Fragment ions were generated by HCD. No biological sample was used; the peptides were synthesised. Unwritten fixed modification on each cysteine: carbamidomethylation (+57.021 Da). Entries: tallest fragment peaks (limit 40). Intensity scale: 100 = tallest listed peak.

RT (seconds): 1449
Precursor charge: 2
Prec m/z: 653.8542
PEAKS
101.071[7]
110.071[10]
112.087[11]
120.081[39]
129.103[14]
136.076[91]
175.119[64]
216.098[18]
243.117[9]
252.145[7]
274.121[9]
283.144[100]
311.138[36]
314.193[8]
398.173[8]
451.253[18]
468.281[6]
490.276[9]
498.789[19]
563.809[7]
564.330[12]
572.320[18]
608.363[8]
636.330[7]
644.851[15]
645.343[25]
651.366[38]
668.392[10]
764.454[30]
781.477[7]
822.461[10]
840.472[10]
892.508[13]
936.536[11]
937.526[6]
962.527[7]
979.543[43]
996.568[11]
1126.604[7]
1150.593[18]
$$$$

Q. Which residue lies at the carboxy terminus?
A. It is arginine (R).

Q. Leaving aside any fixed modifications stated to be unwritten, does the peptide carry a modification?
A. Modifications to report: none.

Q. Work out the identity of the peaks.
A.
175.119 → y1
468.281 → y3
668.392 → y5
781.477 → y6
996.568 → y8
498.789 → y8++
572.320 → y9++
311.138 → b2
398.173 → b3
314.193 → y2-NH3
451.253 → y3-NH3
564.330 → y4-NH3
651.366 → y5-NH3
764.454 → y6-NH3
892.508 → y7-NH3
979.543 → y8-NH3
490.276 → y8-NH3++
1126.604 → y9-NH3
563.809 → y9-NH3++
283.144 → a2
644.851 → prec-H2O++
645.343 → prec-NH3++
216.098 → SQ internal
101.071 → immonium Q
110.071 → immonium H
112.087 → immonium R-NH3
120.081 → immonium F
136.076 → immonium Y

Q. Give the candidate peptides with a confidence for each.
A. YFSQLSIHRR, probability 99%

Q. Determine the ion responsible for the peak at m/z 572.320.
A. m/z 572.320 is labelled y9++, which refers to the last 9 residues (FSQLSIHRR), charge 2+.

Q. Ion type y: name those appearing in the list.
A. y1, y3, y5, y6, y8 and y9.